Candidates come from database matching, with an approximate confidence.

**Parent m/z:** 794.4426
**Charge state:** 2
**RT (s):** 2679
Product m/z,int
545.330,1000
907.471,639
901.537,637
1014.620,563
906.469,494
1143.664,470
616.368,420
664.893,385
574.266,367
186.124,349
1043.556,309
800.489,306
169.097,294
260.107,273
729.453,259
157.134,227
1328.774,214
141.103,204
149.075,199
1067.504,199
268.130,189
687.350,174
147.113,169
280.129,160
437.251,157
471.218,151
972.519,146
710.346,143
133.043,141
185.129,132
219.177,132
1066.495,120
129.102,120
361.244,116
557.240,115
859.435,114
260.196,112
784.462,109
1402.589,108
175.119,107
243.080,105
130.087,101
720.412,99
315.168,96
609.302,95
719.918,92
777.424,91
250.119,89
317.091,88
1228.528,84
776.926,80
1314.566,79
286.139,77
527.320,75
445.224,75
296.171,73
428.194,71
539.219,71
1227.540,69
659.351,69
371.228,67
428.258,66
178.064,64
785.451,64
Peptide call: MQK[+57.0215]EITALAPSTIK
How sure: 90%
Mods: carbamidomethylation on K3 | Formula: C69H122N18O22S | Calculated monoisotopic mass: 1586.8702 Da | Error: +0.3 ppm | Matched intensity: 66% | Cleavages seen: 11 of 13 | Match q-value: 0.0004 | Precursor neutral mass: 1586.871 Da | Residues whose order the peaks leave open: M1-Q2, P10-S11
Peak identities: {"545.330": "y5", "901.537": "y9", "1014.620": "y10", "1143.664": "y11", "616.368": "y6", "664.893": "y12++", "574.266": "b4", "1043.556": "b9", "800.489": "y8", "169.097": "internal AP", "260.107": "b2", "729.453": "y7", "157.134": "internal AL-CO", "1328.774": "y12", "141.103": "internal AP-CO", "268.130": "internal PST-H2O", "687.350": "b5", "147.113": "y1", "972.519": "b8", "185.129": "internal AL", "129.102": "y1-H2O", "361.244": "y3", "557.240": "b4-NH3", "859.435": "b7", "260.196": "y2", "243.080": "b2-NH3", "130.087": "y1-NH3", "720.412": "y13-NH3++", "315.168": "internal K[+57.0215]E", "719.918": "y13-H2O++", "286.139": "internal PST", "527.320": "y5-H2O", "445.224": "b3", "428.194": "b3-NH3", "659.351": "a5"}

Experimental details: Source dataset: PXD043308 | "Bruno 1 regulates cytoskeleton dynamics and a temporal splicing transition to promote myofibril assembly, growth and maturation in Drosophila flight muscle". The sample derives from Drosophila melanogaster. Sample details: material: flight muscle. Proteins were subjected to digestion with trypsin. Which instrument and fragmentation? Q Exactive HF and HCD.